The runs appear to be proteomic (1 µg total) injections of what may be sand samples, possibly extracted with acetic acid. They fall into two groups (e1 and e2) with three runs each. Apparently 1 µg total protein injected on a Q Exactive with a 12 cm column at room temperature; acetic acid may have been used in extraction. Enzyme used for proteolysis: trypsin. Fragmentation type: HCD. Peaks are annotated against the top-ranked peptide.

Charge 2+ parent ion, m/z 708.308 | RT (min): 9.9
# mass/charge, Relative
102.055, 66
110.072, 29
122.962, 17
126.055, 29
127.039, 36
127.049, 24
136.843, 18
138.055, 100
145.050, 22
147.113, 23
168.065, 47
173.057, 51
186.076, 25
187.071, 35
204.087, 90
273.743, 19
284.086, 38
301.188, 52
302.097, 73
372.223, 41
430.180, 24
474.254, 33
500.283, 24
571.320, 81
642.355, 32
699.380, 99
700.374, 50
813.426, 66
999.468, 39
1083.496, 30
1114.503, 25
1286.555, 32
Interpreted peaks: E immonium (102.06); y1 (147.11); b2 (173.06); int(GE) (187.07); b3-H2O (284.09); y3 (301.19); b3 (302.10); y4 (372.22); y6 (500.28); y7 (571.32); y8 (642.36); y9 (699.38); y10 (813.43); y13 (1114.50)
First choice: DGEDGENGAAGAAGPK
How sure: confident, 99%
Modified residues: none
Formula: C55H86N18O26
Calculated mass: 1414.5961 Da
Share of listed intensity explained: 52%
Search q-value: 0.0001
Observed mass: 1414.601 Da
Order not fixed by the main ion series: D1-G2, D4-E6, G11-A12, G14-P15